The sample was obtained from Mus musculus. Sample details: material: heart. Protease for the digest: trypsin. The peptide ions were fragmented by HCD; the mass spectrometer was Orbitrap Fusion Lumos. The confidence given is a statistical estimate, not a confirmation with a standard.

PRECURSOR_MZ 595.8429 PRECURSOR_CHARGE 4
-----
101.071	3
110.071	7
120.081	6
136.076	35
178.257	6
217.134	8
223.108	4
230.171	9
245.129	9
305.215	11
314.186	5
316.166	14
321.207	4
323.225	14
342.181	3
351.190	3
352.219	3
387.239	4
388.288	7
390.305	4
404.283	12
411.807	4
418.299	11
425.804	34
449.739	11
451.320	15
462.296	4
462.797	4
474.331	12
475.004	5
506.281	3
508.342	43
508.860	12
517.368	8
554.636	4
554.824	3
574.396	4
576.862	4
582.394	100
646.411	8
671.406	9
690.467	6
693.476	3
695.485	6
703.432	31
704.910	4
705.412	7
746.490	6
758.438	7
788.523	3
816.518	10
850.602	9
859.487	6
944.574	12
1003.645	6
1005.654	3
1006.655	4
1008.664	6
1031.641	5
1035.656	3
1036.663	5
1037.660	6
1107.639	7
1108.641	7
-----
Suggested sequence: [+304.2071]-VLEGLQYPFAVTSYGK[+304.2071]
Reliability: 0.99
Molecular formula: C100[13C]14H176N20[15N]4O30 | Calculated mass: 2379.3335 Da | Precursor mass error: +3.8 ppm | Matched intensity: 39% | Bond coverage: 12 of 15 | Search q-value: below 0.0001 | Source protein: Nidogen-1 (Nid1, P10493) | Protein's organism: Mus musculus | Precursor neutral mass: 2379.342 Da
Peak assignments:
-----
101.071	3 (immonium Q)
110.071	7 (unassigned)
120.081	6 (immonium F)
136.076	35 (immonium Y)
178.257	6 (unassigned)
217.134	8 (unassigned)
223.108	4 (unassigned)
230.171	9 (unassigned)
245.129	9 (unassigned)
305.215	11 (intact tag)
314.186	5 (unassigned)
316.166	14 (int(PFA))
321.207	4 (unassigned)
323.225	14 (unassigned)
342.181	3 (unassigned)
351.190	3 (unassigned)
352.219	3 (unassigned)
387.239	4 (unassigned)
388.288	7 (unassigned)
390.305	4 (unassigned)
404.283	12 (b1)
411.807	4 (unassigned)
418.299	11 (unassigned)
425.804	34 (unassigned)
449.739	11 (unassigned)
451.320	15 (y1)
462.296	4 (unassigned)
462.797	4 (unassigned)
474.331	12 (unassigned)
475.004	5 (unassigned)
506.281	3 (unassigned)
508.342	43 (y2)
508.860	12 (unassigned)
517.368	8 (b2)
554.636	4 (unassigned)
554.824	3 (unassigned)
574.396	4 (unassigned)
576.862	4 (unassigned)
582.394	100 (unassigned)
646.411	8 (b3)
671.406	9 (y3)
690.467	6 (unassigned)
693.476	3 (unassigned)
695.485	6 (unassigned)
703.432	31 (b4)
704.910	4 (unassigned)
705.412	7 (unassigned)
746.490	6 (unassigned)
758.438	7 (y4)
788.523	3 (a5)
816.518	10 (b5)
850.602	9 (unassigned)
859.487	6 (y5)
944.574	12 (b6)
1003.645	6 (unassigned)
1005.654	3 (unassigned)
1006.655	4 (unassigned)
1008.664	6 (unassigned)
1031.641	5 (unassigned)
1035.656	3 (unassigned)
1036.663	5 (unassigned)
1037.660	6 (unassigned)
1107.639	7 (b7)
1108.641	7 (b7 M+1)
-----